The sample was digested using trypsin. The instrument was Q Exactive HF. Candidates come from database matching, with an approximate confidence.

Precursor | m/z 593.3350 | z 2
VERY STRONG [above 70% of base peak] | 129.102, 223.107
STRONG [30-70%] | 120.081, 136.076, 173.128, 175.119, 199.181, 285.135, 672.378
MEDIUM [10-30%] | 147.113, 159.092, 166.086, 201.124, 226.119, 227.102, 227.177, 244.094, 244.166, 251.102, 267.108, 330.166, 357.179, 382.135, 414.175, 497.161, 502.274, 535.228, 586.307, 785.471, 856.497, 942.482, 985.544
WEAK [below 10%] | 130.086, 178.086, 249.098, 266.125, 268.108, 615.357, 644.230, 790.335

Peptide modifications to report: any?
None to report.

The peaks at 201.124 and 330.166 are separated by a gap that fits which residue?
The spacing comes out at 129.042. That corresponds to glutamate (E), residue mass 129.043.

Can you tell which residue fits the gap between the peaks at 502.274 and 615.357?
Between the peaks lies a gap of 113.083, matching leucine or isoleucine (L/I), for which the residue mass is 113.084.

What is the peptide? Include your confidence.
1. SIEALGIQQAR (prob. 99%)

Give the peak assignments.
175.12 [y1], 502.27 [y4], 615.36 [y5], 672.38 [y6], 856.50 [y8], 985.54 [y9], 201.12 [b2], 330.17 [b3], 173.13 [a2]

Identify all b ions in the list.
b2 and b3.

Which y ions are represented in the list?
y1, y4, y5, y6, y8 and y9.

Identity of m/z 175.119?
The peak at m/z 175.119 belongs to y1, i.e. the last residue (R), charge 1+.

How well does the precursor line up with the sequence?
m/z (calc) = 593.3329; error = +3.5 ppm.